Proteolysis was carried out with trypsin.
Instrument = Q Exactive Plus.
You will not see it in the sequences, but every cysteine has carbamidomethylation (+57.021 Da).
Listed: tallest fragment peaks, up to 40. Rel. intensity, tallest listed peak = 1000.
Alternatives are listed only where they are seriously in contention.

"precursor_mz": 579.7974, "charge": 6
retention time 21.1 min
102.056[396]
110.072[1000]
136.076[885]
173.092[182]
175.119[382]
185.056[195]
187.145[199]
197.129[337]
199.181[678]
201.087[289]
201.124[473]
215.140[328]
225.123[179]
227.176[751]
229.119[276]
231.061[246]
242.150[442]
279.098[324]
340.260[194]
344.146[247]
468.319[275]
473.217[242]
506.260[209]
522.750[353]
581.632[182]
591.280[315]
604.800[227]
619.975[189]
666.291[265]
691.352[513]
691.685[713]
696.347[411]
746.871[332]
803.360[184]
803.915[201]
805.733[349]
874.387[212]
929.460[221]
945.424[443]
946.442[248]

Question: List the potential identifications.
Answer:
1. LLLQYDAEIDDITLDHLTPLHVAAHCGHHR - 0.99

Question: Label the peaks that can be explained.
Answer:
102.056 immonium E
110.072 immonium H
136.076 immonium Y
173.092 internal AE-CO
175.119 y1
187.145 internal IT-CO
197.129 internal IT-H2O
199.181 a2
201.087 internal AE
201.124 internal ID-CO
215.140 internal IT
225.123 y3(2+)
227.176 b2
229.119 internal ID
231.061 internal DD
242.150 internal LQ
279.098 internal YD
340.260 b3
344.146 internal IDD
468.319 b4
473.217 y8(2+)
506.260 y4
522.750 y9(2+)
581.632 y15(3+)
591.280 y10(2+)
619.975 y16(3+)
666.291 y5
691.352 y18(3+)
691.685 y18(3+) 13C
696.347 y12(2+)
746.871 y13(2+)
805.733 y21(3+)
874.387 y7
929.460 y16(2+)
945.424 y8

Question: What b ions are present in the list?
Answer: b2, b3 and b4.